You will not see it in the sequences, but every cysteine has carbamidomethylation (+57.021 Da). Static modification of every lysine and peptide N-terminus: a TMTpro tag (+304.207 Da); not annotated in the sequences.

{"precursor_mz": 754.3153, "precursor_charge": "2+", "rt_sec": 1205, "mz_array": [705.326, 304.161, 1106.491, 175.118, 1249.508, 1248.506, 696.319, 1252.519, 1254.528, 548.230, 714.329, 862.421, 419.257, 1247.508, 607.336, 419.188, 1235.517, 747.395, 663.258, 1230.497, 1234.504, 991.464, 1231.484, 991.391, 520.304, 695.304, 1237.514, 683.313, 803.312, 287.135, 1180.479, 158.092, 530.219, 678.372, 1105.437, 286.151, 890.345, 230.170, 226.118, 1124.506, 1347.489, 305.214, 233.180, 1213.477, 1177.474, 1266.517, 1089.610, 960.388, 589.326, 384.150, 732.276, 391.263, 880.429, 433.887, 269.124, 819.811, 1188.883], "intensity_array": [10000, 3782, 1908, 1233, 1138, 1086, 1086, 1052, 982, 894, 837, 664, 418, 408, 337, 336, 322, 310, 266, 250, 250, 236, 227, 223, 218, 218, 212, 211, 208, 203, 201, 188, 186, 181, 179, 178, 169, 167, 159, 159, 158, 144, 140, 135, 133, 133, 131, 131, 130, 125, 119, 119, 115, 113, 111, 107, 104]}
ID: NTSAS(+79.97)DEDER
How sure: 99%
Alternatives: -
Chemical formula: C49[13C]7H92N15[15N]2O29P
Precursor mass error: +0.0 ppm
Matched intensity: 68%
Backbone bonds with an ion: 9 of 9
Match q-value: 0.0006
Order not fixed by the main ion series: none
Interpreted peaks: 175.118 y1 | 304.161 y2 | 419.188 y3 | 548.230 y4 | 663.258 y5 | 419.257 b1 | 520.304 b2 | 607.336 b3 | 678.372 b4 | 158.092 y1-NH3 | 286.151 y2-H2O | 287.135 y2-NH3 | 530.219 y4-H2O | 732.276 y6-H3PO4 | 803.312 y7-H3PO4 | 890.345 y8-H3PO4 | 991.391 y9-H3PO4 | 589.326 b3-H2O | 747.395 b5-H3PO4 | 862.421 b6-H3PO4 | 991.464 b7-H3PO4 | 1106.491 b8-H3PO4 | 391.263 a1 | 705.326 prec-H3PO4 2+ | 305.214 intact tag

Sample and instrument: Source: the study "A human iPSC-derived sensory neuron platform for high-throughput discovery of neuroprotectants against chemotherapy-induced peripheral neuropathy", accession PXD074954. This sample is of Homo sapiens origin. Experimental condition: run type: fraction series; extract: Fe-NTA phosphopeptide enrichment; fraction: 17. Peptides were produced with trypsin as the protease. Recorded with HCD fragmentation (instrument: Orbitrap Ascend).